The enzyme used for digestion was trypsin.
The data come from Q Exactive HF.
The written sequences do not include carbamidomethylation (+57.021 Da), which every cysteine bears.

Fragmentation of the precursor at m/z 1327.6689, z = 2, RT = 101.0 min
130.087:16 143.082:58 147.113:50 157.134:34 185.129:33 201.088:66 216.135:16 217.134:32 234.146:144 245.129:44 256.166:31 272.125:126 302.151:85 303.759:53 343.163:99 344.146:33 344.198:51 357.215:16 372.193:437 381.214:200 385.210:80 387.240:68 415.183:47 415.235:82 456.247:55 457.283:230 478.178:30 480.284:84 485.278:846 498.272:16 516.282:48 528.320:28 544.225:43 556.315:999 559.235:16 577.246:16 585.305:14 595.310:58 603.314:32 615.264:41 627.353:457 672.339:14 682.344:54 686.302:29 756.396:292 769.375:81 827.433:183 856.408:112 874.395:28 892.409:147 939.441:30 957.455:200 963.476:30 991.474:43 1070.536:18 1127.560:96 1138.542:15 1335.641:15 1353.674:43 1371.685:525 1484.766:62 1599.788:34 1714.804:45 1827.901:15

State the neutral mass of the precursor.
2653.323 Da, the result of (m/z minus 1.00728) times 2.

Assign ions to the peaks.
b5 = 556.32, b4 = 485.28, y13 = 1371.69, b6 = 627.35, b3 = 372.19, b7 = 756.40, a4 = 457.28, y3 = 381.21, y9 = 957.46, b8 = 827.43, y2 = 234.15, int. AAE = 272.13, y8 = 856.41, int. AAEA = 343.16, y11 = 1127.56, int. PFG = 302.15, y4 = 480.28, int. IPFG = 415.24, y7 = 769.38, int. LAAE = 385.21, int. AE = 201.09, y14 = 1484.77, int. AA = 143.08, y5 = 595.31, y6 = 682.34, a3 = 344.20, y1 = 147.11, int. PFGIT = 516.28, int. AIDD = 415.18, int. PF = 245.13, y13-18 = 1353.67, int. LA-28 = 157.13, y15 = 1599.79, int. LA = 185.13, int. IDD = 344.15, int. PF-28 = 217.13, int. PFGITS = 603.31, int. LAA = 256.17, y9-18 = 939.44, a5 = 528.32, y10 = 1070.54, y1-17 = 130.09, y2-18 = 216.14, y17 = 1827.90

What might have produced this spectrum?
[Gln->pyro-Glu]-QFLLAAEAIDDIPFGITSSSDVFSK (high)

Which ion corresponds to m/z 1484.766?
The signal at m/z 1484.766 corresponds to y14, namely the last 14 residues (IPFGITSSSDVFSK), charge 1+.

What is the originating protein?
Protein disulfide-isomerase (P4HB, A0A9L0RNA6), residues 205 to 229.